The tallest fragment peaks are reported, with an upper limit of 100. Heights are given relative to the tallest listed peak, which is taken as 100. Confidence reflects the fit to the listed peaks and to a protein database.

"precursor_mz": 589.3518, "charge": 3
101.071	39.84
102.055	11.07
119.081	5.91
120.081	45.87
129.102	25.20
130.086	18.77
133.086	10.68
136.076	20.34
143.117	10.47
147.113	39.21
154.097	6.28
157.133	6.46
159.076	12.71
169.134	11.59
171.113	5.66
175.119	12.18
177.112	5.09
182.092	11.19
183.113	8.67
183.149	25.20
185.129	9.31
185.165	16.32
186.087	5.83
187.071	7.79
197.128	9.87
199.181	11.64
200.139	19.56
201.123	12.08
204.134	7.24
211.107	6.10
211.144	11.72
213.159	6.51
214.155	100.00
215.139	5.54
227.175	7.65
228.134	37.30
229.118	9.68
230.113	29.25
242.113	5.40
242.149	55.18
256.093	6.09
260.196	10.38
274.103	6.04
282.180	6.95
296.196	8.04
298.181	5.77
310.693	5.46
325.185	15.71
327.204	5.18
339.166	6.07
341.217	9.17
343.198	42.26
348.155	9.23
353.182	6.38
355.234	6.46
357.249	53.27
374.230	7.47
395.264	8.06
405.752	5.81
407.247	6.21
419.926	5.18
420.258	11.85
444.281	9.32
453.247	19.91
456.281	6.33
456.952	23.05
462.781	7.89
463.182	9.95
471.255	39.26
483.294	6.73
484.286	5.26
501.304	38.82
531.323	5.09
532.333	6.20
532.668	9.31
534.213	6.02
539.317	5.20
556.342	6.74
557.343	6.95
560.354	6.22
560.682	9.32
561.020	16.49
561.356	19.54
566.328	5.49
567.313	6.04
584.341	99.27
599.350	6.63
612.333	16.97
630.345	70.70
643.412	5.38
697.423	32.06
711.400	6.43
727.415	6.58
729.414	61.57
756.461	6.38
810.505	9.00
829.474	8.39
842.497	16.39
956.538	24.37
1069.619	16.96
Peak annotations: 147.113 y1 | 260.196 y2 | 357.249 y3 | 444.281 y4 | 501.304 y5 | 630.345 y6 | 729.414 y7 | 842.497 y8 | 956.538 y9 | 1069.619 y10 | 242.149 b2 | 343.198 b3 | 471.255 b4 | 584.341 b5 | 697.423 b6 | 810.505 b7 | 129.102 y1-H2O | 130.086 y1-NH3 | 483.294 y5-H2O | 612.333 y6-H2O | 711.400 y7-H2O | 325.185 b3-H2O | 453.247 b4-H2O | 566.328 b5-H2O | 567.313 b5-NH3 | 101.071 a1 | 214.155 a2 | 556.342 a5 | 159.076 internal EG-CO | 183.149 internal PI-CO | 185.165 internal LV-CO | 187.071 internal EG | 197.128 internal IT-H2O | 199.181 internal LI-CO | 200.139 internal LN-CO | 201.123 internal VE-CO | 211.107 internal VE-H2O | 211.144 internal PI | 213.159 internal LV | 215.139 internal IT | 227.175 internal LI | 228.134 internal LN | 229.118 internal VE | 230.113 internal TQ | 242.113 internal GSP | 256.093 internal EGS-H2O | 274.103 internal EGS | 327.204 internal NLV | 341.217 internal ILN | 355.234 internal QLI | 456.281 internal ITQL | 102.055 immonium E
Assignment: [Carbamidomethyl]-AITQLILNLVEGSPIK
How sure: 70%
Next best: none of these 30%

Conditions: Protein digestion was performed with trypsin. The instrument in this experiment was Q Exactive HF; ions were fragmented by HCD.